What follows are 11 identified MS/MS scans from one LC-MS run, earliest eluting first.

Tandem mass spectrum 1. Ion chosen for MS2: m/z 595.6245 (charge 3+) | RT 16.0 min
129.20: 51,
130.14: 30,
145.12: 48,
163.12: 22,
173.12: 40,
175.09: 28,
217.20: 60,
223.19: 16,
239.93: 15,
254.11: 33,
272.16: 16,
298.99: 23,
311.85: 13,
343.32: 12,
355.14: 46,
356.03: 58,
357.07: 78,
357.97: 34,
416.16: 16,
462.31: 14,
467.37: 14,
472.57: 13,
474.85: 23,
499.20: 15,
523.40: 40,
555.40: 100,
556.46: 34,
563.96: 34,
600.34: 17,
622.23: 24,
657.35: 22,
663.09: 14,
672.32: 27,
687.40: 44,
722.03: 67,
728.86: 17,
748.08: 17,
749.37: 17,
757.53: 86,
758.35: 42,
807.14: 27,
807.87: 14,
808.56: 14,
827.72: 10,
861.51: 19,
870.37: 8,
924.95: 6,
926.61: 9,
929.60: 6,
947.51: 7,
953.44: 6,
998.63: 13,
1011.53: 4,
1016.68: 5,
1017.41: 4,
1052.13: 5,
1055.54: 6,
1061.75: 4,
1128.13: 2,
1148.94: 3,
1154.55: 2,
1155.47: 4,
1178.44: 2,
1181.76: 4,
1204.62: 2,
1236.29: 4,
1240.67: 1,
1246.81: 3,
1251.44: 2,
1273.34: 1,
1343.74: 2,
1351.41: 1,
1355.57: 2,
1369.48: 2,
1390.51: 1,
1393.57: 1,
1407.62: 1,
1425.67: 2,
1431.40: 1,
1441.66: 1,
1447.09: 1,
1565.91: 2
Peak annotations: y1 (175.09); y4 (462.31); y7 (687.40); y9 (861.51); y10 (998.63); y11 2+ (563.96); y13 (1343.74); y13 2+ (672.32); y14 2+ (722.03); y15 2+ (757.53); y16 2+ (807.14); b2 (173.12); b3 (272.16); b4 (343.32); y11-H2O 2+ (555.40); y14-NH3 (1425.67); b3-H2O (254.11); a2 (145.12)
Top candidate: ATVAVSEEHCAPGATSVR, probable

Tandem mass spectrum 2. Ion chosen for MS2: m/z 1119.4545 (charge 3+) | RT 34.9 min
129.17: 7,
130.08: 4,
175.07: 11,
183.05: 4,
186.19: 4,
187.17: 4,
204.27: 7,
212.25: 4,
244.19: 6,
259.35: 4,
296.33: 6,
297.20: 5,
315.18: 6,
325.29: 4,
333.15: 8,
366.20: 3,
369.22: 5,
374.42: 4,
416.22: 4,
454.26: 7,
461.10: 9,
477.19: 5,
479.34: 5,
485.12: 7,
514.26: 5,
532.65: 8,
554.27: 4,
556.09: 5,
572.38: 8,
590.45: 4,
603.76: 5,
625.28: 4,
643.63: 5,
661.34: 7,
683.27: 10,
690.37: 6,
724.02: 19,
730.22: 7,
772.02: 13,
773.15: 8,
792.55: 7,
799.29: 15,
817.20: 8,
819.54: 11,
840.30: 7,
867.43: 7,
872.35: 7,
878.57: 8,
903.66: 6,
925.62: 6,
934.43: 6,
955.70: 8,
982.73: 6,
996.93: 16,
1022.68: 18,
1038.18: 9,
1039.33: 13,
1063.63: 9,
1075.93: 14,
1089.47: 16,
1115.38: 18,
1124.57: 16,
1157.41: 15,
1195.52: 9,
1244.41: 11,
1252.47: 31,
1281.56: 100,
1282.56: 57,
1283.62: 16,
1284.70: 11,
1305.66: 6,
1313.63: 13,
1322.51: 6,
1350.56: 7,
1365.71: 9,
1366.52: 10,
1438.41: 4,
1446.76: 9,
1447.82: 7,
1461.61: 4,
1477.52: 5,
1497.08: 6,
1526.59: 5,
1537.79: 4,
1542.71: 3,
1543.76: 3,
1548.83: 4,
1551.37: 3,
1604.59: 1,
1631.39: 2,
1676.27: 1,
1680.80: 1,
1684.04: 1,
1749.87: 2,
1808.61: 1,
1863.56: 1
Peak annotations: y2 (204.27); y3 (333.15); y4 (461.10); y7 (690.37); y8 (819.54); y9 (934.43); y11 (1124.57); y12 (1195.52); y13 (1252.47); y14 (1365.71); y14 2+ (683.27); b3 (244.19); b5 (416.22); b7 (590.45); b8 (661.34); b18 2+ (903.66); y1-H2O (129.17); y2-H2O (186.19); y3-H2O (315.18); y5-H2O (514.26); b7-H2O (572.38); b10-H2O (817.20); y14 isotope (1366.52)
Top candidate: EGGGDSSASSPTEEEQEQGEIGACSDEGTAQEGK, probable

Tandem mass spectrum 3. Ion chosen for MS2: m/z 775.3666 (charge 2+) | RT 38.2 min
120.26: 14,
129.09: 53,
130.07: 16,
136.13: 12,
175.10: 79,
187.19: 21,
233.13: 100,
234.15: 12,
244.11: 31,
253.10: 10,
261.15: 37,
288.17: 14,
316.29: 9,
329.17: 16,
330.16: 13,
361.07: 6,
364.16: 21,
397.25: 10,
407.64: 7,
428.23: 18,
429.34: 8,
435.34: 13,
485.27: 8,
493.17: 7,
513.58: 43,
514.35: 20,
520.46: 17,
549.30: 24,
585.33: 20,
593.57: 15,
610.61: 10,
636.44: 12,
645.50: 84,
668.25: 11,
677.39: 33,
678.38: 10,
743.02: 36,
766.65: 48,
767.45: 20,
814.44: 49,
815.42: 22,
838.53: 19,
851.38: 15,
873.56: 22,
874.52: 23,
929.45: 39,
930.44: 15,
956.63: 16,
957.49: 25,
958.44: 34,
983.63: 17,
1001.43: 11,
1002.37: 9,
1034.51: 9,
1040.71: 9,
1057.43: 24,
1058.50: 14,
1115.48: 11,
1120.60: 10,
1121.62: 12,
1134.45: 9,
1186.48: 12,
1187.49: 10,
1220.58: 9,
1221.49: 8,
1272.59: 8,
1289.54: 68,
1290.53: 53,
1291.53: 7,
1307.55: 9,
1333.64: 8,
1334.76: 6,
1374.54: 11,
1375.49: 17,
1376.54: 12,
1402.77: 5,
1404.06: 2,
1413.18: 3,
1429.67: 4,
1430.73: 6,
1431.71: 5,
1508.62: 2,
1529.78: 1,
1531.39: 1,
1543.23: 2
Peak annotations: y1 (175.10); y2 (288.17); y3 (435.34); y4 (549.30); y5 (677.39); y6 (814.44); y6 2+ (407.64); y7 (929.45); y8 (1057.43); y9 (1186.48); y10 (1289.54); y10 2+ (645.50); y11 (1402.77); b2 (261.15); b3 (364.16); b4 (493.17); b8 (1001.43); b9 (1115.48); b11 (1375.49); y10-H2O 2+ (636.44); a2 (233.13); p-H2O 2+ (766.65); y5 isotope (678.38); y6 isotope (815.42); y7 isotope (930.44); b8 isotope (1002.37); y8 isotope (1058.50); y9 isotope (1187.49); y10 isotope (1290.53); b11 isotope (1376.54)
Top candidate: FICEQDHQNFLR, probable

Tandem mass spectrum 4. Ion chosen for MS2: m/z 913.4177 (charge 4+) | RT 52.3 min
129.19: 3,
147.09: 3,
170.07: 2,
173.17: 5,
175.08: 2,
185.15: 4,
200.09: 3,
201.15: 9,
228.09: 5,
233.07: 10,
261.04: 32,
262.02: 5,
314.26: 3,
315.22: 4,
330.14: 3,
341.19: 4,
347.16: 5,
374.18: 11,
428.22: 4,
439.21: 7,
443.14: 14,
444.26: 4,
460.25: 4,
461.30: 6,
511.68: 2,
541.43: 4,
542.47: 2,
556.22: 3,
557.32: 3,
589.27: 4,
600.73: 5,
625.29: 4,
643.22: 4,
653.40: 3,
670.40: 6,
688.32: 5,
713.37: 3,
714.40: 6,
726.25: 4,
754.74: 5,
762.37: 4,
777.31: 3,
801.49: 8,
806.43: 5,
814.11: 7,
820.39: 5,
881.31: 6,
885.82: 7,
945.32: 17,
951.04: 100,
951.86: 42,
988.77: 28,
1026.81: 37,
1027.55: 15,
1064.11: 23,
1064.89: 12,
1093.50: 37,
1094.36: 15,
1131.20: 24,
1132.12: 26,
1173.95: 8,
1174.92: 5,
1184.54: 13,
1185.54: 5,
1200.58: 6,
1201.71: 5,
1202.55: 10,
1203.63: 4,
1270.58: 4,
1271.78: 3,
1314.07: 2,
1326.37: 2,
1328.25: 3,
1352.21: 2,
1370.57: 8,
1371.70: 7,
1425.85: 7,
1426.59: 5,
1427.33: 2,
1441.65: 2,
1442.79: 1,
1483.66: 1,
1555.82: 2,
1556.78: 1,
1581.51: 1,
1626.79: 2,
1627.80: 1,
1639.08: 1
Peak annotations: y1 (175.08); y5 (589.27); y8 (820.39); y11 (1200.58); y11 2+ (600.73); y13 (1441.65); y24 2+ (1270.58); y27 2+ (1425.85); y27 3+ (951.04); y28 3+ (988.77); y29 3+ (1026.81); y30 3+ (1064.11); y32 3+ (1131.20); b2 (261.04); b3 (374.18); b4 (461.30); b6 (688.32); b7 (801.49); b12 2+ (653.40); b4-H2O (443.14); b6-H2O (670.40); a2 (233.07); y31 3+ or b10-H2O (1093.50); y22 2+ or y33 3+ (1173.95); b4-H2O isotope (444.26); y11 isotope (1201.71); y13 isotope (1442.79)
Top candidate: MELSLNIPVNHGPQEESCGSSQLHENSGSPETSR, probable

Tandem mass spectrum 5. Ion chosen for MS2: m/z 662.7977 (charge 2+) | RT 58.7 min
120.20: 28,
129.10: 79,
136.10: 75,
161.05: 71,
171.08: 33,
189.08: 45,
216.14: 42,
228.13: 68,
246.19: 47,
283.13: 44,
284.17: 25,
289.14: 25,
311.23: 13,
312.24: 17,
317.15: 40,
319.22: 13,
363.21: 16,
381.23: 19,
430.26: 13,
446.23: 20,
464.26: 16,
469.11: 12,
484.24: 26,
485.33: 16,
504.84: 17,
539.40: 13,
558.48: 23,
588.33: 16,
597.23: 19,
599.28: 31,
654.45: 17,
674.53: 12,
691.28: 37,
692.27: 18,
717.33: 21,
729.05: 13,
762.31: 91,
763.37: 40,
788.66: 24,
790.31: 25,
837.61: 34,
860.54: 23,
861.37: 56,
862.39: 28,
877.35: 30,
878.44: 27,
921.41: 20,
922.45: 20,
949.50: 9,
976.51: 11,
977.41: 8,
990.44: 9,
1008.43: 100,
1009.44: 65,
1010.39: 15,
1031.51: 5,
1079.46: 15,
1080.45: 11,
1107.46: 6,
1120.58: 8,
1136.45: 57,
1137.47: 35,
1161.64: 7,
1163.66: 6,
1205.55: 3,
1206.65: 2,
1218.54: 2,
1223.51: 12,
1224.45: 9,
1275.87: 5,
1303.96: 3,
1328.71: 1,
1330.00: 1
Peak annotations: y3 (381.23); y4 (484.24); y5 (599.28); y6 (762.31); y7 (861.37); y8 (1008.43); y8 2+ (504.84); y9 (1079.46); y10 (1136.45); y11 (1223.51); b2 (189.08); b3 (246.19); b4 (317.15); b5 (464.26); b10 (1031.51); y3-H2O (363.21); y8-H2O (990.44); y11-H2O (1205.55); b2-H2O (171.08); b3-H2O (228.13); b5-H2O (446.23); a2 (161.05); a4 (289.14); imm. F (120.20); imm. Y (136.10); y6 isotope (763.37); y7 isotope (862.39); y8 isotope (1009.44); y9 isotope (1080.45); y10 isotope (1137.47); y11-H2O isotope (1206.65); y11 isotope (1224.45)
Top candidate: TSGAFVYDCSKF, probable

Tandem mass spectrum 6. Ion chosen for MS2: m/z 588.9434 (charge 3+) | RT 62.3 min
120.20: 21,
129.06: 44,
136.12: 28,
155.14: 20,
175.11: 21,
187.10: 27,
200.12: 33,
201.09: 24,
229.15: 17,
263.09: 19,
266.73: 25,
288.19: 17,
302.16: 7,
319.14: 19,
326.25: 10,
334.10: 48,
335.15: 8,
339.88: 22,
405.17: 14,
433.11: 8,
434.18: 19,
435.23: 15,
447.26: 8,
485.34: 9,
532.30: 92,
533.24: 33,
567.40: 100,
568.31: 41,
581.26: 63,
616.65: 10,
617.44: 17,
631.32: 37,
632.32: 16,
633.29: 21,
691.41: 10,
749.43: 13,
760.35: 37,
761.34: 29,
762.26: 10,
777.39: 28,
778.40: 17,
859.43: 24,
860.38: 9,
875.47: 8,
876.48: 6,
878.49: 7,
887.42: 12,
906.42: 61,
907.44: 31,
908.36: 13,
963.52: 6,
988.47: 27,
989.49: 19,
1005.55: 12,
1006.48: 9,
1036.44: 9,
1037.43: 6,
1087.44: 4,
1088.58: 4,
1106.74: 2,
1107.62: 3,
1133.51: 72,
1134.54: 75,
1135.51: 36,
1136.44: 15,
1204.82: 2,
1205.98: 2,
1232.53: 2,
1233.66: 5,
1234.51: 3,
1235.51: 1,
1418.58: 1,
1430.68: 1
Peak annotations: y5 (447.26); y6 (633.29); y9 (1036.44); y10 (1133.51); y10 2+ (567.40); y11 (1232.53); y11 2+ (616.65); y13 (1418.58); b2 (129.06); b3 (200.12); y2-NH3 (187.10); a4 (319.14); a5 (434.18); imm. F (120.20); imm. Y (136.12); y9 isotope (1037.43)
Top candidate: AGAFDAVPCYHWSVGGK, probable

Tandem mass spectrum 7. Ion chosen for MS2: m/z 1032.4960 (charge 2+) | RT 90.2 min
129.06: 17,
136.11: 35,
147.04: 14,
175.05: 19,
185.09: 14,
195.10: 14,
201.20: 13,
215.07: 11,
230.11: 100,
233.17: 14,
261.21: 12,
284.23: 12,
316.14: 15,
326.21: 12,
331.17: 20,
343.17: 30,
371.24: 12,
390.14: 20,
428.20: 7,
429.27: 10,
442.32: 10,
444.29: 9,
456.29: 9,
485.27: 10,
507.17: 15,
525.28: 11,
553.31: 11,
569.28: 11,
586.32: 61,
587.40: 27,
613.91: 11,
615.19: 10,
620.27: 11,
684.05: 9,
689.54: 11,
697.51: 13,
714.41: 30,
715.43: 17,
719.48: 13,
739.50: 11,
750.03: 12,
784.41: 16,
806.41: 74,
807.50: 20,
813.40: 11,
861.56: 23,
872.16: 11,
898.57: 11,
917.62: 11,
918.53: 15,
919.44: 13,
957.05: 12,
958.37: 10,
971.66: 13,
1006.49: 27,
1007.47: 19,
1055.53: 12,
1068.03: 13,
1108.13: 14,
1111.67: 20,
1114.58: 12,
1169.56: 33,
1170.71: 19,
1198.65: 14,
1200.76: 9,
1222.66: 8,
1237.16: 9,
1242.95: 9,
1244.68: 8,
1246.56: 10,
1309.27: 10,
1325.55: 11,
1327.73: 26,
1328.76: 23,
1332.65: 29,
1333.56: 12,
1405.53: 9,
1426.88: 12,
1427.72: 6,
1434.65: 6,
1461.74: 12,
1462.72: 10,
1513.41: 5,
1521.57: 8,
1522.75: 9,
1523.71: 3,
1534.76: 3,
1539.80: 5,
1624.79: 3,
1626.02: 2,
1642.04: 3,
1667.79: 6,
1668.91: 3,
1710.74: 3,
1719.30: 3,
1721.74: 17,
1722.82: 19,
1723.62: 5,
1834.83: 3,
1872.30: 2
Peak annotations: y1 (147.04); y3 (331.17); y7 (806.41); y8 (919.44); y9 (1006.49); y10 (1169.56); y11 (1332.65); y12 (1461.74); y13 (1624.79); y14 (1721.74); y14 2+ (861.56); y15 (1834.83); b2 (230.11); b3 (343.17); y1-H2O (129.06); b3-NH3 (326.21); b5-NH3 (586.32); b6-H2O (714.41); imm. Y (136.11); b5-NH3 isotope (587.40); b6-H2O isotope (715.43); y7 isotope (807.50); y9 isotope (1007.47); y10 isotope (1170.71); y11 isotope (1333.56); y12 isotope (1462.72); y14 isotope (1722.82)
Top candidate: TQLPYEYYSLPFCQPSK, probable

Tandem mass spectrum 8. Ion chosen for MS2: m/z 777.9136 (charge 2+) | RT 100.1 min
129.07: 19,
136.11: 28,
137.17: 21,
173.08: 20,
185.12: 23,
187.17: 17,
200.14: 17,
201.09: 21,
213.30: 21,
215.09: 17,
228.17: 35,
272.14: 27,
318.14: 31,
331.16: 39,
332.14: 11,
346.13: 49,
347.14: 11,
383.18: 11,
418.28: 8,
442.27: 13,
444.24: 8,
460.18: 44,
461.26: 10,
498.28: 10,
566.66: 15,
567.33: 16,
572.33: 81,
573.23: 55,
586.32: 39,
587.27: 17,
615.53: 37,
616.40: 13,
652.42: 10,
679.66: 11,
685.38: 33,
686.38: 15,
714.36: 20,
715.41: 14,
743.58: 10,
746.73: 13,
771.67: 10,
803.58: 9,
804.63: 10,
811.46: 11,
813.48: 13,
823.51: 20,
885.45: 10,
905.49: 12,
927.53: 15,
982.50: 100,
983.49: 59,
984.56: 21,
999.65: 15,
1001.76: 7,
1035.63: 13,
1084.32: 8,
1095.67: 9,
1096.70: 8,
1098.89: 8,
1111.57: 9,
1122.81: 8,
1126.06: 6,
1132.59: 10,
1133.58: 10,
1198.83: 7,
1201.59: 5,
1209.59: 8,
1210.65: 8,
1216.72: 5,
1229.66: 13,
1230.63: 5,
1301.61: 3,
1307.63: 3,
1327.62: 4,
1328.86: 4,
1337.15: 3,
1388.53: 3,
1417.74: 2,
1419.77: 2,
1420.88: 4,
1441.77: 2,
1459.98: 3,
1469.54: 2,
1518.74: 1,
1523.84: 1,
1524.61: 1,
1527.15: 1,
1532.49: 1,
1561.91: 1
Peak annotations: y3 (331.16); y4 (418.28); y6 (572.33); y7 (685.38); y9 (885.45); y10 (982.50); y11 (1095.67); y12 (1209.59); b3 (346.13); b4 (460.18); y1-H2O (129.07); b2-H2O (215.09); b4-H2O (442.27); a3 (318.14); b4 isotope (461.26); y7 isotope (686.38)
Top candidate: [+42.0106]-SCINLPTVLPGSPSK, probable

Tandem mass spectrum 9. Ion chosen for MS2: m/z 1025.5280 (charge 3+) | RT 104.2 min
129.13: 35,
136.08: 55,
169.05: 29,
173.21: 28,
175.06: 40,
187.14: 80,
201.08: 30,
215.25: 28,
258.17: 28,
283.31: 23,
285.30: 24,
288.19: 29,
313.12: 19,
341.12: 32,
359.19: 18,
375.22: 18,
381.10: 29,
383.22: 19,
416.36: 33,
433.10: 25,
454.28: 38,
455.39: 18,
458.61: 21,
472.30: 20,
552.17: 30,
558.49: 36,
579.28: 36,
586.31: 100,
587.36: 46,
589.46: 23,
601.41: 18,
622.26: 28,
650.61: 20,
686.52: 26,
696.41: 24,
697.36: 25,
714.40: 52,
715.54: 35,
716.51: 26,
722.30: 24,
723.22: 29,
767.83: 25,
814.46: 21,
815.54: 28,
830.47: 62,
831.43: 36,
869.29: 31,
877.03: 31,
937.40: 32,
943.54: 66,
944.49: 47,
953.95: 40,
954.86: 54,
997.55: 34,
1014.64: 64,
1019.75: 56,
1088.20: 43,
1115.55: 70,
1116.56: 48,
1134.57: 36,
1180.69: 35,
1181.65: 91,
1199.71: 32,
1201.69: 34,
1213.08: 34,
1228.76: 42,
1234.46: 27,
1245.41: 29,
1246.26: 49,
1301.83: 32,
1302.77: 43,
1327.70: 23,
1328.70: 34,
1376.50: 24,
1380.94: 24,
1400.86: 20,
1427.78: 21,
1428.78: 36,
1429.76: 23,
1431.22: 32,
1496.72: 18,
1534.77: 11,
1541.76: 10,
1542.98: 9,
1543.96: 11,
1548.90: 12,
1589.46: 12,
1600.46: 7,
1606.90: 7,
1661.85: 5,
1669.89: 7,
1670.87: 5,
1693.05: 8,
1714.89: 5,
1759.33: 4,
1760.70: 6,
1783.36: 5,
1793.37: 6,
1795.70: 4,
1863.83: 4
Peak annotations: y1 (175.06); y2 (288.19); y3 (416.36); y4 (579.28); y6 (830.47); y7 (943.54); y8 (1014.64); y9 (1115.55); y9 2+ (558.49); y10 (1228.76); y11 2+ (650.61); y12 (1428.78); y19 2+ (1088.20); y21 2+ (1245.41); y25 2+ (1431.22); b2 (215.25); b4 (359.19); b5 (472.30); b7 (714.40); b5-H2O (454.28); b7-H2O (696.41); a2 (187.14); a7 (686.52); p-H2O 3+ (1019.75); imm. Y (136.08); y6 isotope (831.43); y7 isotope (944.49); y9 isotope (1116.56); y12 isotope (1429.76)
Top candidate: TLSGLLEWECKTDAVEALTALNHYQIR, probable

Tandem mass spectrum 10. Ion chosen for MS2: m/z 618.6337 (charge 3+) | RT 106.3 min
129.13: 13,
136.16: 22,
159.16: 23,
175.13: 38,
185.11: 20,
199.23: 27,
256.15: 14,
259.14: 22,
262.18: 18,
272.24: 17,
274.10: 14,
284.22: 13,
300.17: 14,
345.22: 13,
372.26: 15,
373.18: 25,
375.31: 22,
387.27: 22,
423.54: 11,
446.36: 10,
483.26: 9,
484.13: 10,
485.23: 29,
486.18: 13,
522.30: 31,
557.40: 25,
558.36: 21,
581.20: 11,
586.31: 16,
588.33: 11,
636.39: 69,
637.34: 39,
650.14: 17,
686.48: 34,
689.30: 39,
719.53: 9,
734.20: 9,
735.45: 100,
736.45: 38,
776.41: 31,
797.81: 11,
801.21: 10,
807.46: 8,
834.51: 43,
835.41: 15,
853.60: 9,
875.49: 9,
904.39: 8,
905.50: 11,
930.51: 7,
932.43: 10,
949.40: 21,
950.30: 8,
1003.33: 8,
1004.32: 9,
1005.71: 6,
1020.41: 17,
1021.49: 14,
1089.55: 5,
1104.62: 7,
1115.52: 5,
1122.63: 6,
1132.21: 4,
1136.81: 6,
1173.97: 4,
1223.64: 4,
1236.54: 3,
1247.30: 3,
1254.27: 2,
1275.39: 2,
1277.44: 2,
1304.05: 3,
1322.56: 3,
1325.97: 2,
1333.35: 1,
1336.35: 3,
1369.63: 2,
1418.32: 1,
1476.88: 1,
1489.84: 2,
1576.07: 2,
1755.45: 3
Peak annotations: y1 (175.13); y2 (262.18); y3 (375.31); y4 (522.30); y5 (636.39); y6 (735.45); y7 (834.51); y8 (905.50); y11 (1223.64); b2 (300.17); b3 (387.27); b8 (949.40); b9 (1020.41); b9-NH3 (1003.33); a2 (272.24); b6 or y13 2+ (734.20); imm. W (159.16); y6 isotope (736.45); b8 isotope (950.30); b9 isotope (1021.49)
Top candidate: WLSDECTNAVVNFLSR, probable

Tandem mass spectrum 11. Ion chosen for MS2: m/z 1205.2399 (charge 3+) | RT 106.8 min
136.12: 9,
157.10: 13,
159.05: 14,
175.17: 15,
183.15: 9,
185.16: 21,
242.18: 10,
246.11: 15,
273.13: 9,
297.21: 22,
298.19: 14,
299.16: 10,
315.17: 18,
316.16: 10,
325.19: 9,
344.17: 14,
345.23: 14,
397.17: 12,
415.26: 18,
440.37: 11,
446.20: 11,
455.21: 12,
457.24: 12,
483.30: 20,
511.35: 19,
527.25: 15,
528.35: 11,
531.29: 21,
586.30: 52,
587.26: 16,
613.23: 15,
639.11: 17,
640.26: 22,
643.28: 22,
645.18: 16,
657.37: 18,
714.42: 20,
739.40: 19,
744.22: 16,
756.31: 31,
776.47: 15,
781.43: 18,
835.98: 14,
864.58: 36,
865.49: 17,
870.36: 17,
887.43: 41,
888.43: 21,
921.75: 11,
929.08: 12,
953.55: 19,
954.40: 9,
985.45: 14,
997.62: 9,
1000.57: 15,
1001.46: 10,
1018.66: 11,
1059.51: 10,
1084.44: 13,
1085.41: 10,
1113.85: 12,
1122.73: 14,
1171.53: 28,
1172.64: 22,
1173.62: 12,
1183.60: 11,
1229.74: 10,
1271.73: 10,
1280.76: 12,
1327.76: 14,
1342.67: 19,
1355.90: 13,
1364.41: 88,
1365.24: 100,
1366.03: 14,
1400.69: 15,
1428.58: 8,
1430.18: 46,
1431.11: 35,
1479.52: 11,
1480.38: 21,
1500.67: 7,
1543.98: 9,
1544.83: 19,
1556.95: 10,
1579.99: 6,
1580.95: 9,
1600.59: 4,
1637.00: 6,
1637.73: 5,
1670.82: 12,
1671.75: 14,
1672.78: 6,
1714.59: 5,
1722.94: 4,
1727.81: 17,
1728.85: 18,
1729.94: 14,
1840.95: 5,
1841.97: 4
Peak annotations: y1 (175.17); y2 (246.11); y3 (345.23); y4 (531.29); y6 (781.43); y8 (953.55); y9 (1084.44); y10 (1171.53); y10 2+ (586.30); y15 (1670.82); y15 2+ (835.98); y16 (1727.81); y16 2+ (864.58); y17 (1840.95); y18 2+ (985.45); y24 2+ (1364.41); y26 2+ (1479.52); y27 2+ (1543.98); b2 (185.16); b3 (242.18); b5 (457.24); b7 (657.37); b8 (756.31); b12 (1183.60); b4-H2O (325.19); b7-NH3 (640.26); b8-NH3 (739.40); b9-NH3 (870.36); a4 (315.17); a2 or y1-H2O (157.10); b9 or b16 2+ (887.43); imm. W (159.05); y8 isotope (954.40); y9 isotope (1085.41); y10 isotope (1172.64); y15 isotope (1671.75); y16 isotope (1728.85); y17 isotope (1841.97)
Top candidate: IAGTNAEVMPAQWEFQIGPCEGISMGDHLWVAR, probable

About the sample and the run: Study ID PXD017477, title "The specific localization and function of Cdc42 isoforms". Species: Homo sapiens. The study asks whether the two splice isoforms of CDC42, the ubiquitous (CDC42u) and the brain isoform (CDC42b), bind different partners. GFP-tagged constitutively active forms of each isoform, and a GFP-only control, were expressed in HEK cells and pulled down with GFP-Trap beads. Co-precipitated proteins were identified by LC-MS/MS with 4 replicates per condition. Conditions of this sample: strain: HEK; material: cell lysate; extract: GFP-Trap immunoprecipitation, on-bead trypsin/LysC digest; time: 2 days after transfection. The enzyme used for digestion was trypsin. Spectra from Orbitrap Fusion, fragmentation method HCD. Fragment masses are of low resolution, good to about 0.5 m/z.